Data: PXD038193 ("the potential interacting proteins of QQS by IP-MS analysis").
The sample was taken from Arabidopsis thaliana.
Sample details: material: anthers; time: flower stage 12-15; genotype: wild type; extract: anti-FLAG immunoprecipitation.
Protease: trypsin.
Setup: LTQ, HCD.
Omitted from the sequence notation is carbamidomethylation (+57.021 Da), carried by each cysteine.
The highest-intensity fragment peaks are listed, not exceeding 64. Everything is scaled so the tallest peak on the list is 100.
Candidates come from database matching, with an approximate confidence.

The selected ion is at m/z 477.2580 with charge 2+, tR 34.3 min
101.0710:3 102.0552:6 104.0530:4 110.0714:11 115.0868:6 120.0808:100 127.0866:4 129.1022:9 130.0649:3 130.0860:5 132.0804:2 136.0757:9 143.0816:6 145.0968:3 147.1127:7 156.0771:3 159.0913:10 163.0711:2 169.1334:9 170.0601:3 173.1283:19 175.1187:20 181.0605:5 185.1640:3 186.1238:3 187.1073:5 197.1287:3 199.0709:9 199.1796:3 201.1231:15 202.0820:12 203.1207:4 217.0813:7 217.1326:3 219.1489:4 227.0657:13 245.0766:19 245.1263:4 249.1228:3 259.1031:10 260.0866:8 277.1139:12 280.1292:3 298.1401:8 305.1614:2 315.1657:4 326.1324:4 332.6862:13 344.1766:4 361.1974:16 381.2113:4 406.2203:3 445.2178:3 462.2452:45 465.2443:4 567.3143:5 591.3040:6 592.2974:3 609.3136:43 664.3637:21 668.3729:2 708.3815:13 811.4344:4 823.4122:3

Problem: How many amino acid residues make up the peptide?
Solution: The peptide has 9 residues.

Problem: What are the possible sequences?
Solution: AAFPSVSFK
Confidence in the match: 99%
Alternatives: none

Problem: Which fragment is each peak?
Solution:
115.0868	a2+
120.0808	immonium F
129.1022	y1-H2O+
130.0860	y1-NH3+
143.0816	b2+
147.1127	y1+
332.6862	y6++
381.2113	y3+
406.2203	y7++
567.3143	y5+
664.3637	y6+
811.4344	y7+

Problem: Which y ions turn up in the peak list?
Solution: y1, y3, y5, y6 and y7.